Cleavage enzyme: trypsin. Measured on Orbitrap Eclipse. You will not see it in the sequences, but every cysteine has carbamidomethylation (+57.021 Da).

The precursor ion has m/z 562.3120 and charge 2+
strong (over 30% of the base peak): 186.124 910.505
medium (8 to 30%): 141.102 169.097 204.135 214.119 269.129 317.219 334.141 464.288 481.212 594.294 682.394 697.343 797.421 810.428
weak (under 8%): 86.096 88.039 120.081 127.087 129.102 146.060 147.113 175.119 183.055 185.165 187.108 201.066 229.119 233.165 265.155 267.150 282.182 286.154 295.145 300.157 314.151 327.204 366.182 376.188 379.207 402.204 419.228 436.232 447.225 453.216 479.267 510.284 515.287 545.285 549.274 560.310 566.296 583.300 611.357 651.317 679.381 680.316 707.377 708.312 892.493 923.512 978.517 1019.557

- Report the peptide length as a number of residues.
  Residues: 10.

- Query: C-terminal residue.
  K (lysine).

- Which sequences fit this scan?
  NVLDAFFLGK 99%

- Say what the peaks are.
  86.096	Imm-L/I
88.039	Imm-D
120.081	Imm-F
129.102	y1-H2O
147.113	y1
186.124	a2
187.108	y2-NH3
204.135	y2
214.119	b2
229.119	internal LD
267.150	internal FF-CO
295.145	internal FF
300.157	internal LDA
317.219	y3
327.204	b3
334.141	internal DAF
366.182	internal AFF
447.225	internal LDAF
464.288	y4
479.267	internal AFFL
481.212	internal DAFF
611.357	y5
682.394	y6
797.421	y7
892.493	y8-H2O
910.505	y8

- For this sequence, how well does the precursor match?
  Using the theoretical m/z of 562.3109, one obtains an error of +1.9 ppm.

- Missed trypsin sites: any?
  None present.

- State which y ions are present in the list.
  y1, y2, y3, y4, y5, y6, y7 and y8.

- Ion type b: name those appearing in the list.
  b2 and b3.